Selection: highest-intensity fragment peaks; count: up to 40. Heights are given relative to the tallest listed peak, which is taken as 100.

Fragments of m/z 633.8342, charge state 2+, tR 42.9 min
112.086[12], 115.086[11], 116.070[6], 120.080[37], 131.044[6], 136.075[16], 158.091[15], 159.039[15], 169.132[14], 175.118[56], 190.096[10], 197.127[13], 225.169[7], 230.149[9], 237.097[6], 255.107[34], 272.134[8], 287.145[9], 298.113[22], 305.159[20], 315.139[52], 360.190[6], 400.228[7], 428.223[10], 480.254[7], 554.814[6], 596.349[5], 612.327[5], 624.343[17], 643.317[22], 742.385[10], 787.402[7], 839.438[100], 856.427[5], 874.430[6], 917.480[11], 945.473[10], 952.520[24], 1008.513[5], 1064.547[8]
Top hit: [Carbamyl]-DRIPVYSAFR
Probability correct: 99%
Also possible: nothing close
Modified residues: carbamylation on the N-terminus; Chemical formula: C57H87N17O16; Monoisotopic mass: 1265.6517 Da; Share of listed intensity explained: 83%; Bond coverage: 9 of 9; Taxon: Homo sapiens; Precursor neutral mass: 1265.654 Da
Ions assigned: 175.118 y1; 480.254 y4; 643.317 y5; 742.385 y6; 839.438 y7; 952.520 y8; 554.814 y9^2; 159.039 b1; 315.139 b2; 428.223 b3; 624.343 b5; 787.402 b6; 874.430 b7; 945.473 b8; 158.091 y1-17; 305.159 y2-17; 298.113 b2-17; 856.427 b7-18; 131.044 a1; 287.145 a2; 400.228 a3; 596.349 a5; 917.480 a8; 169.132 int PV-28; 197.127 int PV; 360.190 int PVY; 112.086 immonium R-17; 120.080 immonium F; 136.075 immonium Y

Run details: Organism(s): Homo sapiens. Recorded for this sample: clinical group: histologically normal; time: adult; material: platelets; extract: basic reversed-phase peptide fractionation; method: basic reversed-phase fractionation, LTQ Orbitrap Velos; fraction: 13. Protease used: trypsin. For these spectra the fragmentation method was HCD.